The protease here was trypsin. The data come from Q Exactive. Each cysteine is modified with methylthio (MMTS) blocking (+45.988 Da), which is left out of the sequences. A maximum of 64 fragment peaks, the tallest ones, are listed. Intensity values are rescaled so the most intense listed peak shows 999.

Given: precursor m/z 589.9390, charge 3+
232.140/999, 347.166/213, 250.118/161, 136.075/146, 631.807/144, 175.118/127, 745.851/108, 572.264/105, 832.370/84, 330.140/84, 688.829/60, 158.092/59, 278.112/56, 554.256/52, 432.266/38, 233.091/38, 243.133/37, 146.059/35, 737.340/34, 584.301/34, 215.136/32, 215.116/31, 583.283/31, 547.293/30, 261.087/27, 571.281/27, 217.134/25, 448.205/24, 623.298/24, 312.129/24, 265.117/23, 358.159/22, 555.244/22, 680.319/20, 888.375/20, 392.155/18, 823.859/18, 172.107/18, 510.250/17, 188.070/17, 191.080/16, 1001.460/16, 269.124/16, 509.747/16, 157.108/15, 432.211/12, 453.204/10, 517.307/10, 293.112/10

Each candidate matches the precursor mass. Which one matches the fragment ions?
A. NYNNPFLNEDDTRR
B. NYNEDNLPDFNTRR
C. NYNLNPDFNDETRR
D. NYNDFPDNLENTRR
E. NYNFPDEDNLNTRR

(A)

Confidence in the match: almost certain
Marked peaks: a2 250.118, imm(Y) 136.075, y10(2+) 631.807, y1 175.118, y12(2+) 745.851, y11(2+) 688.829, y1-17 158.092, b2 278.112, y3 432.266, y12-17(2+) 737.340, y9(2+) 583.283, y4 547.293, b2-17 261.087, y10-17(2+) 623.298, y11-17(2+) 680.319, y7-17 888.375, b3 392.155, y8(2+) 13C 510.250, y8-17 1001.460, y8(2+) 509.747, y1-18 157.108, y7(2+) 453.204